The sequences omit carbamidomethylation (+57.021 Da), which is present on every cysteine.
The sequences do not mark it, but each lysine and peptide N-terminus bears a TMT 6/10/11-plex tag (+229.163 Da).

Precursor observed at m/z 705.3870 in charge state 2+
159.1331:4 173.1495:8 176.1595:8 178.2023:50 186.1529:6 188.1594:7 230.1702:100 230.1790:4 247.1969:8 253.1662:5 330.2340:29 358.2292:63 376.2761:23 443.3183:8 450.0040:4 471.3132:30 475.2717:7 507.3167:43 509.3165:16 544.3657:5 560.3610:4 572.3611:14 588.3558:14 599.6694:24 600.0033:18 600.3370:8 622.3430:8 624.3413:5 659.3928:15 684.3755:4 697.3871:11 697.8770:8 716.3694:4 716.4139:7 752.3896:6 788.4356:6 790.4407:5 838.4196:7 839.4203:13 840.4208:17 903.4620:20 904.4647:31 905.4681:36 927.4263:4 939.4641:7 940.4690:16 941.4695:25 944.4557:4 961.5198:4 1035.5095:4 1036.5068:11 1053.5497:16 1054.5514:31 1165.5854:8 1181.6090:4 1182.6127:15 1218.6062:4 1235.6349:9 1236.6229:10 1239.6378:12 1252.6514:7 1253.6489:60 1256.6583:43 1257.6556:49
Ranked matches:
- QLTSEDMK 99%
Chemical formula: C54[13C]8H106N12[15N]2O20S; Calculated mass: 1408.7638 Da; Error: -3.1 ppm; Matched intensity: 36%; Bond coverage: 7 of 7; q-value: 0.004; Taxon: Mus musculus; Measured neutral mass: 1408.759 Da; Order taken from the database: none
Fragment annotation:
159.1331 4 unknown
173.1495 8 unknown
176.1595 8 unknown
178.2023 50 unknown
186.1529 6 unknown
188.1594 7 unknown
230.1702 100 whole tag
230.1790 4 unknown
247.1969 8 unknown
253.1662 5 unknown
330.2340 29 a1
358.2292 63 b1
376.2761 23 y1
443.3183 8 a2
450.0040 4 unknown
471.3132 30 b2
475.2717 7 unknown
507.3167 43 y2
509.3165 16 unknown
544.3657 5 a3
560.3610 4 unknown
572.3611 14 b3
588.3558 14 unknown
599.6694 24 unknown
600.0033 18 unknown
600.3370 8 unknown
622.3430 8 y3
624.3413 5 unknown
659.3928 15 b4
684.3755 4 unknown
697.3871 11 unknown
697.8770 8 unknown
716.3694 4 unknown
716.4139 7 unknown
752.3896 6 unknown
788.4356 6 b5
790.4407 5 unknown
838.4196 7 y5
839.4203 13 unknown
840.4208 17 unknown
903.4620 20 b6
904.4647 31 unknown
905.4681 36 unknown
927.4263 4 unknown
939.4641 7 y6
940.4690 16 unknown
941.4695 25 unknown
944.4557 4 unknown
961.5198 4 unknown
1035.5095 4 unknown
1036.5068 11 unknown
1053.5497 16 unknown
1054.5514 31 unknown
1165.5854 8 unknown
1181.6090 4 unknown
1182.6127 15 unknown
1218.6062 4 unknown
1235.6349 9 unknown
1236.6229 10 unknown
1239.6378 12 unknown
1252.6514 7 unknown
1253.6489 60 unknown
1256.6583 43 unknown
1257.6556 49 unknown

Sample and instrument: The sample was obtained from Mus musculus. The sample: run type: fraction series; material: liver; genotype: Hlcs floxed; time: 24 h fasted; tmt mix: eGFP-injected control and iCre-injected Hlcs liver knockout; fraction: 14. Digest: trypsin. Note that the data were acquired on Orbitrap Fusion Lumos with HCD fragmentation.